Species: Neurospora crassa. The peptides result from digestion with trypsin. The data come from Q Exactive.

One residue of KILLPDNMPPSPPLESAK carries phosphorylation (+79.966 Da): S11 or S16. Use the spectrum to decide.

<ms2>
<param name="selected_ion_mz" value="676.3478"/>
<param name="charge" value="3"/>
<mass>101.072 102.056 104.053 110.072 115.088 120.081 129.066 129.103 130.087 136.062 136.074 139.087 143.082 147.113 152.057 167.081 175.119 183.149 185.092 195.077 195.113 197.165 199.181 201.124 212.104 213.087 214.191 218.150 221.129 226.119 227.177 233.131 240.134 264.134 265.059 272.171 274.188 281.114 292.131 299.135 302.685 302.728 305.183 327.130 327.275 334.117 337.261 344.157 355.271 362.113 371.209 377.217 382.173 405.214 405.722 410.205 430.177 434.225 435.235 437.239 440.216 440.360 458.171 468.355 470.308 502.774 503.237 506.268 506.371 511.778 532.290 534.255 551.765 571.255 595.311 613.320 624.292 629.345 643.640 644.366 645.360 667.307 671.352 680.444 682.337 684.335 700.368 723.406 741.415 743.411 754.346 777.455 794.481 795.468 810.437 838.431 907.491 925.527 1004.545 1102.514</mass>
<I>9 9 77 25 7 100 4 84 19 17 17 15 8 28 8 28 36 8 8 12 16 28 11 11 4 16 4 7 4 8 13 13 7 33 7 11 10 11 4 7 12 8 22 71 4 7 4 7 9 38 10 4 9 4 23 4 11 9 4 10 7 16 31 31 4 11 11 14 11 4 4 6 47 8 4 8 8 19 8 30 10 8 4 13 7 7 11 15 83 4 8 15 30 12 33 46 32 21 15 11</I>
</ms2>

On the basis of y3 at 305.183, y6 at 644.366 and y7 at 741.415, the site that fits is S11, not S16. Answer: S11 (KILLPDNMPPS[Phospho]PPLESAK).

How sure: 0.99
Fragment ions: {"147.11": "y1", "218.15": "y2", "305.18": "y3", "434.23": "y4", "644.37": "y6", "741.42": "y7", "371.21": "y7²⁺", "503.24": "y9²⁺", "1102.51": "y10", "551.77": "y10²⁺", "355.27": "b3", "468.36": "b4", "680.44": "b6", "794.48": "b7", "925.53": "b8", "129.10": "y1-H2O", "130.09": "y1-NH3", "201.12": "y2-NH3", "723.41": "y7-H2O", "810.44": "y8-H3PO4", "405.72": "y8-H3PO4²⁺", "337.26": "b3-H2O", "777.46": "b7-NH3", "214.19": "a2", "327.28": "a3", "440.36": "a4", "327.13": "internal PDN", "362.11": "internal PPS[Phospho]", "437.24": "internal PPLE", "440.22": "internal LPDN", "458.17": "internal PDNM", "595.31": "internal PPLESA", "102.06": "immonium E", "104.05": "immonium M"}